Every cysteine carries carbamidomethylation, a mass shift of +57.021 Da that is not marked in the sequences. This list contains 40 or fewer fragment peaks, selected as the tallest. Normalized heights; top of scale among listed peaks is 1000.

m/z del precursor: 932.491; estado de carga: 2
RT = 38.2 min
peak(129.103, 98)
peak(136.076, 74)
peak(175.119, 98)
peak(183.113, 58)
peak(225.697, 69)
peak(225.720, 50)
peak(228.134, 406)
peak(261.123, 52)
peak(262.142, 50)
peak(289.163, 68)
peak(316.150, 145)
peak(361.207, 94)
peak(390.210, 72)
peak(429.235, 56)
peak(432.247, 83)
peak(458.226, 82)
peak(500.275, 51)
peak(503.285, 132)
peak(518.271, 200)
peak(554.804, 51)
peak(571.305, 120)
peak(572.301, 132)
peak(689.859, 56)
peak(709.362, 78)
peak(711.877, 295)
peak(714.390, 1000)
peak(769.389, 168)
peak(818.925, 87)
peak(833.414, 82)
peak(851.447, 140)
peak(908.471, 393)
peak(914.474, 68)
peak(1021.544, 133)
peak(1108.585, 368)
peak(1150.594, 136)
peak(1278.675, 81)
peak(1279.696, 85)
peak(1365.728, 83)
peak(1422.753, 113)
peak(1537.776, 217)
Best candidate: INVN(deam)GSGISLGHPVGATGGR
Estimated probability: 99%
Molecular formula: C78H130N26O27 | Calculated mass: 1862.9599 Da | Intensity explained: 71%
Fragment assignments:
175.119 → y1
228.134 → b2
289.163 → y3
390.210 → y4
518.271 → y6
554.804 → y12++
711.877 → y16++
714.390 → y8
769.389 → y17++
818.925 → y18++
851.447 → y9
908.471 → y10
1021.544 → y11
1108.585 → y12
1150.594 → b12
1278.675 → y14
1365.728 → y15
1422.753 → y16
1537.776 → y17

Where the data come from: The sample was prepared from Streptomyces peucetius subsp. caesius. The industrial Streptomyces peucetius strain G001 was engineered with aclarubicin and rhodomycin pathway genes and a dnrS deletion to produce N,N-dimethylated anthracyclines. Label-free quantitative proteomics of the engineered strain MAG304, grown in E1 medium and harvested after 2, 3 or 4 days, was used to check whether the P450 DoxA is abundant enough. The digesting enzyme was trypsin. Instrument = Q Exactive HF; fragmentation = HCD.